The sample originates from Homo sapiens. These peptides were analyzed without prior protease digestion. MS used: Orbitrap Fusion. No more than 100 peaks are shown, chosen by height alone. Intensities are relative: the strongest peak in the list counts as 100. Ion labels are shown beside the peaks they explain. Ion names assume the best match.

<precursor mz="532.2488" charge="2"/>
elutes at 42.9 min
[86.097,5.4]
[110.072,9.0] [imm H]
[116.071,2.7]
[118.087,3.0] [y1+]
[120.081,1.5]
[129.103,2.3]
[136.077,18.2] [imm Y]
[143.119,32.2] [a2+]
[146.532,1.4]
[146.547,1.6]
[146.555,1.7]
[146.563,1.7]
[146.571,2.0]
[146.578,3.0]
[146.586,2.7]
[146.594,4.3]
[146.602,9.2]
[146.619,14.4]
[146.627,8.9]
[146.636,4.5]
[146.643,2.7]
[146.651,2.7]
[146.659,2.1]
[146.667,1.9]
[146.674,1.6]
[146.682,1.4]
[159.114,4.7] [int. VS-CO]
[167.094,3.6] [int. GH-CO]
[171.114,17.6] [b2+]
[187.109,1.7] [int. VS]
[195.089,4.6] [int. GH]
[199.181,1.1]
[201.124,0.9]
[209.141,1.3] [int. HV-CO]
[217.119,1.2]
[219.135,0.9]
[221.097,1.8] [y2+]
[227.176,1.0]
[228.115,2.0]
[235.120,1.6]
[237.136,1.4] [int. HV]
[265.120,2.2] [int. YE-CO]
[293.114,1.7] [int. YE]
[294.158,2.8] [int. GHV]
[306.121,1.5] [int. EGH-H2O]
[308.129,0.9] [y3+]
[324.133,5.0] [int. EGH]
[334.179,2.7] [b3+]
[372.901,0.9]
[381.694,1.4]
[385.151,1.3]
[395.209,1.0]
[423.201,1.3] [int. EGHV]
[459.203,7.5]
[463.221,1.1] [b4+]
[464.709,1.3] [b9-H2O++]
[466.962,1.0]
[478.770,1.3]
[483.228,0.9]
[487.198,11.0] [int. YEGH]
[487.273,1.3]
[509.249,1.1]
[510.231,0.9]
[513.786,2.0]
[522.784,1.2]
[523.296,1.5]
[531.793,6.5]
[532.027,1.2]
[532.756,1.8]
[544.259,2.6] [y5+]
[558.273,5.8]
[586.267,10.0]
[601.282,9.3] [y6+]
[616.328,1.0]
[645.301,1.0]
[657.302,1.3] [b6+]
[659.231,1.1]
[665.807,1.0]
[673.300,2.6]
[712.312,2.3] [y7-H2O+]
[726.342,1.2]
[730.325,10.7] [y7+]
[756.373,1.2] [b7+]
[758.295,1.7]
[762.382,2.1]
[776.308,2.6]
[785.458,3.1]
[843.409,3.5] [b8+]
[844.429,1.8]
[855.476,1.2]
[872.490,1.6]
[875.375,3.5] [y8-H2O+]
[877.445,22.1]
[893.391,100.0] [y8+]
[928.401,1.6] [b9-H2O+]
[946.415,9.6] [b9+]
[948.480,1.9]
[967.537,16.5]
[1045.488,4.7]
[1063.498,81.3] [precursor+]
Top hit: AVYEGHVSCV (0.99)
Elemental formula: C46H70N12O15S; Calculated monoisotopic mass: 1062.4804 Da; Mass error: +2.5 ppm; Bond coverage: 8 of 9; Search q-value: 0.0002; Species: Homo sapiens